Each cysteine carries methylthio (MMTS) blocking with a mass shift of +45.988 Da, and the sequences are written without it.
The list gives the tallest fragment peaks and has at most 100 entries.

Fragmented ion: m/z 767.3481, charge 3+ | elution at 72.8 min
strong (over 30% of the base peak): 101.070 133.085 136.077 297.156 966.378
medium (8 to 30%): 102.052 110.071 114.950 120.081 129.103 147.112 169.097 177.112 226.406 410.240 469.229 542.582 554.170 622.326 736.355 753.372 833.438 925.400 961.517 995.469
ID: [Delta:H(2)C(2)]-AAQLPDMPLEELGQQVDCDR
Confidence: tentative, 40%
Runners-up: something unlisted (tentative, 60%)
Fragment ions: y4+ (554.170); y8+ (966.378); b2+ (169.097); b3+ (297.156); b4+ (410.240); b6+ (622.326); internal PLEE (469.229); imm. Q (101.070)

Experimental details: Biological source: Homo sapiens. Sample conditions: material: amniotic fluid. Protease: trypsin. The instrument in this experiment was Orbitrap Exploris 480.